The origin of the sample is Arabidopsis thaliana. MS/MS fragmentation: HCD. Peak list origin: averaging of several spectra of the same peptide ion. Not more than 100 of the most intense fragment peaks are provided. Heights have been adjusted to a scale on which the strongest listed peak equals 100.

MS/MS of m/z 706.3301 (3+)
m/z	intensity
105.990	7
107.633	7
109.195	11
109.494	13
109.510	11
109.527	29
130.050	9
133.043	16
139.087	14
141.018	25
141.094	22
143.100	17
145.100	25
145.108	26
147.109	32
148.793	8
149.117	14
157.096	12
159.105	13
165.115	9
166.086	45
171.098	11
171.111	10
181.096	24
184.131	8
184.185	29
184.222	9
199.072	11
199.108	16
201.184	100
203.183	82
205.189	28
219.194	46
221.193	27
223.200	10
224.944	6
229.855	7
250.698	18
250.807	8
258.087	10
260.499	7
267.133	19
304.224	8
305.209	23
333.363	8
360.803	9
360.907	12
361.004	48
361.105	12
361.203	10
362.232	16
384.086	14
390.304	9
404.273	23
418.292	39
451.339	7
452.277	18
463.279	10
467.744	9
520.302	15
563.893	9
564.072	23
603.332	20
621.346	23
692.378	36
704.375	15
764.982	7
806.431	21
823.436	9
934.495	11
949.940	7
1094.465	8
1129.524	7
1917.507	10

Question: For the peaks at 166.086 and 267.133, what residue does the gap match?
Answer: The residue matching the gap of 101.047 is threonine (T), residue mass 101.048.

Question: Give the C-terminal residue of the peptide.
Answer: Residue: phenylalanine (F).

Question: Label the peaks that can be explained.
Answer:
mz,ion
166.09,y1
267.13,y2
362.23,b1
463.28,b2
520.30,b3
621.35,b4
692.38,b5
806.43,b6
934.50,b7
603.33,b4-H2O
133.04,C(cam) immonium
305.21,whole tag

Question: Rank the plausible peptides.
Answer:
1) [+304.2054]-GTGTANQC[+57.0215]PTIDGGSETF	99%